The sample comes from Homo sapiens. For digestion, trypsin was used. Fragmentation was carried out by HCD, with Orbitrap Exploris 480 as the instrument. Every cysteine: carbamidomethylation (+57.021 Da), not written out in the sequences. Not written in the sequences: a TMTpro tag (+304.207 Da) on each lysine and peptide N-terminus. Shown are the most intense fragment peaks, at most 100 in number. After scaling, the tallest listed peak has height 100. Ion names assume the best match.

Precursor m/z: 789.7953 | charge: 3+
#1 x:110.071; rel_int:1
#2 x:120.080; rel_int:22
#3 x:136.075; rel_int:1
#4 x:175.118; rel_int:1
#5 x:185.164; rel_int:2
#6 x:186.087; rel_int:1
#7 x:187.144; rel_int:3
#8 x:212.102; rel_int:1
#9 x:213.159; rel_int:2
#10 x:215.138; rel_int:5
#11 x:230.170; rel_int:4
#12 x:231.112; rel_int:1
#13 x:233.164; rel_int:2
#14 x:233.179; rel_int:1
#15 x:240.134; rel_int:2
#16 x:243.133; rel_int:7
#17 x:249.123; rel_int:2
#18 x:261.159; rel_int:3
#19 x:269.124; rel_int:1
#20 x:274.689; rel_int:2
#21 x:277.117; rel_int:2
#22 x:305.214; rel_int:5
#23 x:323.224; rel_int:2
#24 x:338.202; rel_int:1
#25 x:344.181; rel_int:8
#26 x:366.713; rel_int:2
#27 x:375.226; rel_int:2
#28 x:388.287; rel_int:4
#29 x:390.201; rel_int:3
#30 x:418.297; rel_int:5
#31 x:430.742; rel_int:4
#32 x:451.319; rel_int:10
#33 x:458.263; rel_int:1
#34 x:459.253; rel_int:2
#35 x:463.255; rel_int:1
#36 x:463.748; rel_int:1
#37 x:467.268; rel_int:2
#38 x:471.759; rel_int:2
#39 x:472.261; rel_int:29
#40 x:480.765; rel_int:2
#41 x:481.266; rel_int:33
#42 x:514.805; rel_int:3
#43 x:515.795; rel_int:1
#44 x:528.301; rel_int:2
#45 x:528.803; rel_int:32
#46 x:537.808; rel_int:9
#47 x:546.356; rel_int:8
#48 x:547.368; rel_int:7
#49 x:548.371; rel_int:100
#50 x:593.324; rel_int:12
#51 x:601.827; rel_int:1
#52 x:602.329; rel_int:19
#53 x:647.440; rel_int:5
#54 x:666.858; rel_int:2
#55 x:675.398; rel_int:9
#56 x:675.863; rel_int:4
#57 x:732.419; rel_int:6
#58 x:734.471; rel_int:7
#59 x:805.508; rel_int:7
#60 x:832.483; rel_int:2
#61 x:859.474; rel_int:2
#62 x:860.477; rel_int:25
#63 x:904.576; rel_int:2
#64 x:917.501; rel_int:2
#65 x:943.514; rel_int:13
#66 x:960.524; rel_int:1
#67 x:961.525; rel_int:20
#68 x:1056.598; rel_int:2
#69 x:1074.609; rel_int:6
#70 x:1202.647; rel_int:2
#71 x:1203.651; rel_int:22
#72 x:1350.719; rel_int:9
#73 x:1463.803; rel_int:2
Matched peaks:
mz,ion
451.319,y1
548.371,y2
274.689,y2++
647.440,y3
734.471,y4
805.508,y5
904.576,y6
418.297,b1
546.356,b2
675.398,b3
732.419,b4
860.477,b5
961.525,b6
1074.609,b7
1203.651,b8
1350.719,b9
1463.803,b10
943.514,b6-H2O
1056.598,b7-H2O
832.483,a5
185.164,internal-LV-CO
186.087,internal-GQ
187.144,internal-TL-CO
213.159,internal-LV
215.138,internal-TL
233.164,internal-FL-CO
243.133,internal-LE
249.123,internal-EF-CO
261.159,internal-FL
277.117,internal-EF
344.181,internal-TLE
390.201,internal-LEF
120.080,immonium F
305.214,intact tag
Shortlist:
1. LQEGQTLEFLVASVPK (near certain, 99%)
PTMs: only the fixed ones | Elemental formula: C96[13C]14H181N21[15N]4O31 | Error: -2.8 ppm | Share of listed intensity explained: 62% | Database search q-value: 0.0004 | Organism: Homo sapiens | Observed mass: 2366.364 Da | Residues the ladder does not order: none